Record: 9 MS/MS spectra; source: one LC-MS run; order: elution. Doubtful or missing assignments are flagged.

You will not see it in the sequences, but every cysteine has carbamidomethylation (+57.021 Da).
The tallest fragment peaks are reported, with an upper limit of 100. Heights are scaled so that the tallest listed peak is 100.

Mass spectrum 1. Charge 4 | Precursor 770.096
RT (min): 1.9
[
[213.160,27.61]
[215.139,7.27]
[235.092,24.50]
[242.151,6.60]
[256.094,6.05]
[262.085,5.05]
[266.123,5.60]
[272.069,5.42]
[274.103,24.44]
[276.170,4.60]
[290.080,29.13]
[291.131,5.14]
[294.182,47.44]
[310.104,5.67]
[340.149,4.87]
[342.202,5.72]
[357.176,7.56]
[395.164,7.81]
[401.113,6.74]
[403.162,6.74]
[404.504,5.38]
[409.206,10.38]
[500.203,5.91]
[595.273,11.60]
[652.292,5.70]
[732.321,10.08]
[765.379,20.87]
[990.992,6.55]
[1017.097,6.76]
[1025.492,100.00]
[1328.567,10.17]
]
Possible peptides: {"SGECELQDMTHLTGVEHQPYAVADDFK": "possible, 60%", "another sequence or form": "possible, 40%"}
Labelled peaks: 294.182 y2 +FK; 409.206 y3 +D; 595.273 y5 +AD; 765.379 y7 +AV; 1025.492 y9 +PY; 274.103 b3 +SGE; 276.170 y2-H2O; 256.094 b3-H2O; 215.139 LT internal; 242.151 LQ internal; 262.085 EC-CO internal; 266.123 HQ internal; 272.069 EC-H2O internal; 290.080 EC internal; 357.176 LQD internal; 395.164 EHQ internal; 403.162 CEL internal

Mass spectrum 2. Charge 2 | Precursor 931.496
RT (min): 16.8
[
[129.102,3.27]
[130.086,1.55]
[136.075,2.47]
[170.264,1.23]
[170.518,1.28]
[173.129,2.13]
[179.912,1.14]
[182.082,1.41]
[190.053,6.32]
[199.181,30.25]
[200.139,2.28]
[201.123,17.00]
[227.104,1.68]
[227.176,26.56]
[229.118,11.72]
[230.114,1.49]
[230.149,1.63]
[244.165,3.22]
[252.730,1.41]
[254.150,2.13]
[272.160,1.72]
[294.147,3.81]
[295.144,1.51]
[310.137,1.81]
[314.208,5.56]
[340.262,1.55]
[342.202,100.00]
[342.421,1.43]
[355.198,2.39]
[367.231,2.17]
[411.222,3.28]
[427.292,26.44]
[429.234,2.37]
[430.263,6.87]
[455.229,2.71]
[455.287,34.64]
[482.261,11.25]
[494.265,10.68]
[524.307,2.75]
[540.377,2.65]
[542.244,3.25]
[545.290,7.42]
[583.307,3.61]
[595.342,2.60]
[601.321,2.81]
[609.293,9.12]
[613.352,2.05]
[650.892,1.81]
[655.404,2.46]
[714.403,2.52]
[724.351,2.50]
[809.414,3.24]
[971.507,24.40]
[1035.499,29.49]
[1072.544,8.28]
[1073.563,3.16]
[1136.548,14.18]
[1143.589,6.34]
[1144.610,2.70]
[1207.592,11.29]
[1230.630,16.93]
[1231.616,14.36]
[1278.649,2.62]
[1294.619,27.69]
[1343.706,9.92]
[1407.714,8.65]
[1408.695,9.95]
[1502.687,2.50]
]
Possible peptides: {"LIDIISATPETVDSLM[+15.9949]K": "confident, 99%"}
Labelled peaks: 294.147 y2 +M[+15.9949]K; 494.265 y4 +SL; 609.293 y5 +D; 809.414 y7 +TV; 1035.499 y9 +PE; 1136.548 y10 +T; 1207.592 y11 +A; 1294.619 y12 +S; 1407.714 y13 +I; 227.176 b2 +LI; 342.202 b3 +D; 455.287 b4 +I; 655.404 b6 +IS; 129.102 y1-H2O; 130.086 y1-NH3; 230.149 y2-CH4SO; 430.263 y4-CH4SO; 545.290 y5-CH4SO; 971.507 y9-CH4SO; 1072.544 y10-CH4SO; 1143.589 y11-CH4SO; 1230.630 y12-CH4SO; 1343.706 y13-CH4SO; 199.181 a2; 314.208 a3; 427.292 a4; 173.129 IS-CO internal; 201.123 IS internal; 227.104 PE internal; 229.118 ID internal; 254.150 ISA-H2O internal; 272.160 ISA internal; 429.234 DIIS internal; 542.244 PETVD internal; 1073.563 y10-CH4SO iso1; 1144.610 y11-CH4SO iso1; 1231.616 y12-CH4SO iso1; 1408.695 y13 iso1

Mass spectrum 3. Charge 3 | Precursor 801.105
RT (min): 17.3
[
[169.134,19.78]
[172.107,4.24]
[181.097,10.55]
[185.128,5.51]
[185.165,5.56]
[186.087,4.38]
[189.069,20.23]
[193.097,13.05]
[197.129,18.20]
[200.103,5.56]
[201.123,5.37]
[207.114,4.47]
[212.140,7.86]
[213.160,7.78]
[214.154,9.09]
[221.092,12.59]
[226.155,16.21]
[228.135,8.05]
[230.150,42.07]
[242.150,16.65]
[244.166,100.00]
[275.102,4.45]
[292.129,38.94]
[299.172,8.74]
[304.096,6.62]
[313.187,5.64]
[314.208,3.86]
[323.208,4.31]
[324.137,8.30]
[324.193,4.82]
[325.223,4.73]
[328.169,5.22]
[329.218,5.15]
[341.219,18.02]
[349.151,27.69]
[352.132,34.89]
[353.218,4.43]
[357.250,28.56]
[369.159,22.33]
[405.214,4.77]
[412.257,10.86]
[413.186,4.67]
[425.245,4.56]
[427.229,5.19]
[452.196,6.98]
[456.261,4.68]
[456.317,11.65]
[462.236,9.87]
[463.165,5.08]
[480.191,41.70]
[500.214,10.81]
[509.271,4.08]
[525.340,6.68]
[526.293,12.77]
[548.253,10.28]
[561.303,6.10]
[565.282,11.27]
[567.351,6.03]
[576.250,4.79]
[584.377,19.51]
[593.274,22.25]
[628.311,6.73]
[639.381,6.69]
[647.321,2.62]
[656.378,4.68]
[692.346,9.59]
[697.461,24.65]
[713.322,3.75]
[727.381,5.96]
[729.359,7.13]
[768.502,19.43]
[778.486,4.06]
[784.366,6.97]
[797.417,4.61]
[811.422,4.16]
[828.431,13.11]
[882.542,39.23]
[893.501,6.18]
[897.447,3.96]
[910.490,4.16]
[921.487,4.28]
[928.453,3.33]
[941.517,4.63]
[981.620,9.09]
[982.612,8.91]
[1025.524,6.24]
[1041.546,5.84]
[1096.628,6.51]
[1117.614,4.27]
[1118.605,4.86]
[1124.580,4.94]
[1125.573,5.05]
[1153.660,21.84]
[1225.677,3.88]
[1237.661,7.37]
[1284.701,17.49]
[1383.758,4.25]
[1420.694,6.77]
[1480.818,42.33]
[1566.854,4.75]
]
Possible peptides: {"MGYQIVTKPVMGDVNAIQVLPK": "confident, 99%"}
Labelled peaks: 244.166 y2 +PK; 357.250 y3 +L; 456.317 y4 +V; 584.377 y5 +Q; 697.461 y6 +I; 768.502 y7 +A; 882.542 y8 +N; 981.620 y9 +V; 1096.628 y10 +D; 1153.660 y11 +G; 1284.701 y12 +M; 1383.758 y13 +V; 1480.818 y14 +P; 189.069 b2 +MG; 352.132 b3 +Y; 480.191 b4 +Q; 593.274 b5 +I; 692.346 b6 +V; 921.487 b8 +TK; 1117.614 b10 +PV; 1420.694 b13 +MGD; 226.155 y2-H2O; 567.351 y5-NH3; 463.165 b4-NH3; 576.250 b5-NH3; 324.137 a3; 452.196 a4; 565.282 a5; 893.501 a8; 169.134 PV-CO internal; 185.128 AI internal; 185.165 IV-CO internal; 186.087 NA internal; 193.097 GY-CO internal; 197.129 PV internal; 201.123 VT internal; 212.140 TK-H2O internal; 213.160 IV internal; 214.154 QI-CO internal; 221.092 GY internal; 228.135 QV internal; 230.150 TK internal; 242.150 QI internal; 292.129 YQ internal; 299.172 NAI internal; 304.096 MGD internal; 313.187 AIQ internal; 314.208 IVT internal; 325.223 KPV internal; 328.169 PVM internal; 329.218 VTK internal; 341.219 QIV internal; 349.151 GYQ internal; 405.214 YQI internal; 412.257 AIQV internal; 427.229 NAIQ internal; 456.261 KPVM internal; 462.236 GYQI internal; 500.214 PVMGD internal; 982.612 y9 iso1; 1118.605 b10 iso1

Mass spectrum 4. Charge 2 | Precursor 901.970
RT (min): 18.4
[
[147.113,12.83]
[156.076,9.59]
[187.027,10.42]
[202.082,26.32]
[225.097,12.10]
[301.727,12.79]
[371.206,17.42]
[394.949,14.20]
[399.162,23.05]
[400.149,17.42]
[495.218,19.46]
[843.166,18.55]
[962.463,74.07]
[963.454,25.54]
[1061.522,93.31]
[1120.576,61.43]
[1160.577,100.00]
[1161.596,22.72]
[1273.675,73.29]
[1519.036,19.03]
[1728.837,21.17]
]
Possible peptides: {"SNNTLLVVGEEIYSHK": "probable, 90%"}
Labelled peaks: 147.113 y1 +K; 371.206 y3 +SH; 962.463 y8; 1061.522 y9 +V; 1160.577 y10 +V; 1273.675 y11 +L; 202.082 b2 +SN; 399.162 b4-H2O; 400.149 b4-NH3; 225.097 SH internal; 963.454 y8 iso1; 1161.596 y10 iso1

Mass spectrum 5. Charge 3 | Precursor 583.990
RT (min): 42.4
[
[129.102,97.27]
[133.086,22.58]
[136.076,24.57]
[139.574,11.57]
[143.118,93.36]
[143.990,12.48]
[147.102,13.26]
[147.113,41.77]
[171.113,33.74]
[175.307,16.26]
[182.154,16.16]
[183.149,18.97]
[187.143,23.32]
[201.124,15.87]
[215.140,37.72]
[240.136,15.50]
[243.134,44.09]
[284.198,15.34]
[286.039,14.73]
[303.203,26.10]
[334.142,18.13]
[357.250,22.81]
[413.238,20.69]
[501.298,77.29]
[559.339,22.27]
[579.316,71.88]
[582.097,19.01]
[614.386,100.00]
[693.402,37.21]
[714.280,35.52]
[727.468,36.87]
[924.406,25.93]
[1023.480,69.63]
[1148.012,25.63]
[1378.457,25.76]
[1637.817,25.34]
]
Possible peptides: {"EDNHFAPLVILGSPLK": "probable, 90%"}
Labelled peaks: 147.113 y1 +K; 357.250 y3 +PL; 501.298 y5 +GS; 614.386 y6 +L; 727.468 y7 +I; 714.280 b6; 924.406 b8 +PL; 1023.480 b9 +V; 129.102 y1-H2O; 284.198 ILG internal

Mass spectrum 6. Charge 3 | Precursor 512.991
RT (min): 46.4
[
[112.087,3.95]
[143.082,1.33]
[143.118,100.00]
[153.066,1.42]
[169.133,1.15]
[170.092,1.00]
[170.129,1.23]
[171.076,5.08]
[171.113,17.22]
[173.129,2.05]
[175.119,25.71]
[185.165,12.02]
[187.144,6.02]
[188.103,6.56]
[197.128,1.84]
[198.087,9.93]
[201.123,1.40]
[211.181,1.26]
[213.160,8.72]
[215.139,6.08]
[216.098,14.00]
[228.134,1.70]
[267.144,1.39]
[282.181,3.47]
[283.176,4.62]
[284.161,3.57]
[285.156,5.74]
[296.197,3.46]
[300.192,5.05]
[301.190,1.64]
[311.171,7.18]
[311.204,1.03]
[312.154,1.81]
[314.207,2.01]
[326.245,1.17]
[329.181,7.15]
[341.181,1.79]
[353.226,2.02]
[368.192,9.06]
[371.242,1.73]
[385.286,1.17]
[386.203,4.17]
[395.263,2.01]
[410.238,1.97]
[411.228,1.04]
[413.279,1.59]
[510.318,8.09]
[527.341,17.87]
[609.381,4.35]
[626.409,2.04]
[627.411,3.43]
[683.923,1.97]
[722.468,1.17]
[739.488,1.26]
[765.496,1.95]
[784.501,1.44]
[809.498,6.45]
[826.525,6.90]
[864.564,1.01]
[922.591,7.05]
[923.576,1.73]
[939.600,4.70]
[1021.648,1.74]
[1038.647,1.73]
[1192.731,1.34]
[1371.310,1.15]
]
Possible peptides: {"GLNTIVLSLVPVRR": "confident, 99%"}
Labelled peaks: 175.119 y1 +R; 527.341 y4 +PVR; 626.409 y5 +V; 739.488 y6 +L; 826.525 y7 +S; 939.600 y8 +L; 683.923 y12++; 171.113 b2 +GL; 285.156 b3 +N; 386.203 b4 +T; 510.318 y4-NH3; 609.381 y5-NH3; 722.468 y6-NH3; 809.498 y7-NH3; 922.591 y8-NH3; 1021.648 y9-NH3; 267.144 b3-H2O; 368.192 b4-H2O; 143.118 a2; 169.133 VP-CO internal; 173.129 LS-CO internal; 185.165 IV-CO internal; 187.144 TI-CO internal; 188.103 NT-CO internal; 197.128 VP internal; 198.087 NT-H2O internal; 201.123 LS internal; 213.160 IV internal; 215.139 TI internal; 216.098 NT internal; 228.134 LN internal; 282.181 VLS-H2O internal; 296.197 VPV internal; 300.192 VLS internal; 311.171 LNT-H2O internal; 314.207 TIV internal; 326.245 IVL internal; 329.181 LNT internal; 353.226 PVR internal; 413.279 IVLS internal; 112.087 R-NH3 immonium; 301.190 VLS internal iso1

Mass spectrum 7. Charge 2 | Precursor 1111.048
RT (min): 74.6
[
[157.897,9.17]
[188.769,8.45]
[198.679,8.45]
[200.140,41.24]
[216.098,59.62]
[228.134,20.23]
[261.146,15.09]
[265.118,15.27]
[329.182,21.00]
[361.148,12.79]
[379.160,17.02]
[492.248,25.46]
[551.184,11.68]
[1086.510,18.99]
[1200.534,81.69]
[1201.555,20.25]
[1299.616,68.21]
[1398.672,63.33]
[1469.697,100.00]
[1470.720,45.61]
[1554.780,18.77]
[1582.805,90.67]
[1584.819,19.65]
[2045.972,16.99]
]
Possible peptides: {"LLDRIEDDDDVVALYTNIE": "probable, 90%"}
Labelled peaks: 261.146 y2 +IE; 1200.534 b10; 1299.616 b11 +V; 1398.672 b12 +V; 1469.697 b13 +A; 1582.805 b14 +L; 200.140 NI-CO internal; 216.098 TN internal; 228.134 NI internal; 265.118 YT internal; 329.182 TNI internal; 361.148 YTN-H2O internal; 379.160 YTN internal; 492.248 LYTN internal; 1201.555 b10 iso1; 1470.720 b13 iso1

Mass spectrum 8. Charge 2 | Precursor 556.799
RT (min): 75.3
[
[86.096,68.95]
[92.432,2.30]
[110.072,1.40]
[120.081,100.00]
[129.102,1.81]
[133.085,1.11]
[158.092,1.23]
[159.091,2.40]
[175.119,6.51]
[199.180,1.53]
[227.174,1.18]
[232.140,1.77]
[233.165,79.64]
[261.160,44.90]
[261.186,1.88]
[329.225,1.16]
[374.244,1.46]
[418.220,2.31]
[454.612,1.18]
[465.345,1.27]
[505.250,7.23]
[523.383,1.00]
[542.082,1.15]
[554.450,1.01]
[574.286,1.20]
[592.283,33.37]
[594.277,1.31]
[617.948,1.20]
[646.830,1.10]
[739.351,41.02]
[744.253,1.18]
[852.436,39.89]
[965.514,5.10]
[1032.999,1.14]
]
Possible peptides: {"FLLFSSWGR": "confident, 99%"}
Labelled peaks: 175.119 y1 +R; 232.140 y2 +G; 418.220 y3 +W; 505.250 y4 +S; 592.283 y5 +S; 739.351 y6 +F; 852.436 y7 +L; 965.514 y8 +L; 261.160 b2 +FL; 374.244 b3 +L; 158.092 y1-NH3; 233.165 a2; 199.180 LL-CO internal; 227.174 LL internal; 86.096 L/I immonium; 120.081 F immonium; 159.091 W immonium

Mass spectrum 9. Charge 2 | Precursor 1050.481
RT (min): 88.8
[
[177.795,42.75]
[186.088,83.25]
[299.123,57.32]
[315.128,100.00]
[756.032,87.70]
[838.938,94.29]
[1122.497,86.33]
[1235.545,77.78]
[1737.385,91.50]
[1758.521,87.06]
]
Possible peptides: {"NAEFQQFLDTSDEWIEK": "probable, 90%"}
Labelled peaks: 1122.497 y9; 1235.545 y10 +L; 186.088 b2 +NA; 315.128 b3 +E

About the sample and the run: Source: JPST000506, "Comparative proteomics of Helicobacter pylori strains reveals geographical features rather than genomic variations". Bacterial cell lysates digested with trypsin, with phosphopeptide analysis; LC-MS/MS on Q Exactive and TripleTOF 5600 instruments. Sample conditions: organism: Helicobacter pylori. Cleavage enzyme: trypsin.